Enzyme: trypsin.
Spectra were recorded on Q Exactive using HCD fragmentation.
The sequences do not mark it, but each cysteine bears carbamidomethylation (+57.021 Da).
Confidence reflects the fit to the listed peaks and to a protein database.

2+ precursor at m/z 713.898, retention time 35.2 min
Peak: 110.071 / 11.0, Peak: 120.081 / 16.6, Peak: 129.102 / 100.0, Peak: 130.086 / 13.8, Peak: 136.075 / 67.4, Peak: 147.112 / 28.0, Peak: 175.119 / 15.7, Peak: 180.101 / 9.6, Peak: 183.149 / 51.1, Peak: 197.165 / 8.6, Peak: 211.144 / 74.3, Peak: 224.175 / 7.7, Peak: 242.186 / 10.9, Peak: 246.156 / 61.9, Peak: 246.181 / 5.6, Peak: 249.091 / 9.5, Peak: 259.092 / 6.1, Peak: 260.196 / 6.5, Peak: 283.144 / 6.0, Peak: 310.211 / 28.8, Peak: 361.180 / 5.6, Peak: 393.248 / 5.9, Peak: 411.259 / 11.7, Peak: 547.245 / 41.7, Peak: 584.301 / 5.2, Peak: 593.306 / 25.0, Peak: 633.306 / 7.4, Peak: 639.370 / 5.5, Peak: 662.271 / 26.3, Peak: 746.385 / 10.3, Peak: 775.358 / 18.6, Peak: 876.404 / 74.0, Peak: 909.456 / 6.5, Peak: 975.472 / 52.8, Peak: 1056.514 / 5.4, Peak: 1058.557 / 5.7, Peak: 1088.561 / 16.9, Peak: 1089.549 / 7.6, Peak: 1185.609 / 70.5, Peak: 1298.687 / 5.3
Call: KLPLVTIDGEDAR
Assignment confidence: 99%
Modified residues: none; Molecular formula: C62H107N17O21; Calculated monoisotopic mass: 1425.7827 Da; Share of listed intensity explained: 64%; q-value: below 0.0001; Measured neutral mass: 1425.781 Da; Residues the ladder does not order: G9-E10
Matched peaks:
Peak: 110.071 / 11.0 (n/a), Peak: 120.081 / 16.6 (n/a), Peak: 129.102 / 100.0 (n/a), Peak: 130.086 / 13.8 (n/a), Peak: 136.075 / 67.4 (n/a), Peak: 147.112 / 28.0 (n/a), Peak: 175.119 / 15.7 (y1), Peak: 180.101 / 9.6 (n/a), Peak: 183.149 / 51.1 (int. LP-CO), Peak: 197.165 / 8.6 (n/a), Peak: 211.144 / 74.3 (int. LP), Peak: 224.175 / 7.7 (b2-H2O), Peak: 242.186 / 10.9 (b2), Peak: 246.156 / 61.9 (y2), Peak: 246.181 / 5.6 (n/a), Peak: 249.091 / 9.5 (n/a), Peak: 259.092 / 6.1 (n/a), Peak: 260.196 / 6.5 (n/a), Peak: 283.144 / 6.0 (n/a), Peak: 310.211 / 28.8 (int. PLV), Peak: 361.180 / 5.6 (y3), Peak: 393.248 / 5.9 (n/a), Peak: 411.259 / 11.7 (int. PLVT), Peak: 547.245 / 41.7 (y5), Peak: 584.301 / 5.2 (y11-H2O²⁺), Peak: 593.306 / 25.0 (y11²⁺), Peak: 633.306 / 7.4 (n/a), Peak: 639.370 / 5.5 (int. PLVTID), Peak: 662.271 / 26.3 (y6), Peak: 746.385 / 10.3 (n/a), Peak: 775.358 / 18.6 (y7), Peak: 876.404 / 74.0 (y8), Peak: 909.456 / 6.5 (n/a), Peak: 975.472 / 52.8 (y9), Peak: 1056.514 / 5.4 (n/a), Peak: 1058.557 / 5.7 (n/a), Peak: 1088.561 / 16.9 (y10), Peak: 1089.549 / 7.6 (n/a), Peak: 1185.609 / 70.5 (y11), Peak: 1298.687 / 5.3 (y12)